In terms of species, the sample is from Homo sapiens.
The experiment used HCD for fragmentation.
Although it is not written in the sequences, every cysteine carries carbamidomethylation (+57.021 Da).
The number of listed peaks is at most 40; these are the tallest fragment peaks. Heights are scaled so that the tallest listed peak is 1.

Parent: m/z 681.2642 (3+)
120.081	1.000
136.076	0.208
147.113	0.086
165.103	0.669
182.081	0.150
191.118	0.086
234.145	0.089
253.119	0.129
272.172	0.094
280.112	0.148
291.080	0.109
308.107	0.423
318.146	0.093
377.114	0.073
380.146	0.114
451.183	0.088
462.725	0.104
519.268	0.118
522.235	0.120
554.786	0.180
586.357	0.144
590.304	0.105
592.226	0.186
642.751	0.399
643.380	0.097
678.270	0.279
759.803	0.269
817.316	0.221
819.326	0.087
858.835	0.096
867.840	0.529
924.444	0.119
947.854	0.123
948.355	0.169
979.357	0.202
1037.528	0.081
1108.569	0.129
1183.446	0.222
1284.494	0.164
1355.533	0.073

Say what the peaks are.
147.113	y1
234.145	y2
522.235	y4
819.326	y6
979.357	y7
1183.446	y9
592.226	y9++
1284.494	y10
642.751	y10++
1355.533	y11
678.270	y11++
759.803	y12++
817.316	y13++
867.840	y14++
947.854	y15++
308.107	b2
858.835	y14-H2O++
280.112	a2
377.114	internal CTD
380.146	internal TDY
451.183	internal TDYA
120.081	immonium F
136.076	immonium Y
948.355	y15++ iso1

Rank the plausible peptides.
FCTDYATGFCCHCQSK (prob. 99%)

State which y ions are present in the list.
y1, y2, y4, y6, y7, y9, y10, y11, y12, y13, y14 and y15.

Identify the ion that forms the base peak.
At m/z 120.081 the ion is immonium F, which denotes the immonium ion of phenylalanine.

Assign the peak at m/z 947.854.
The signal at m/z 947.854 is annotated y15++: the last 15 residues (CTDYATGFCCHCQSK), charge 2+.

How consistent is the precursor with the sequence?
Taking 681.2602 as the calculated m/z, the error equals +5.9 ppm.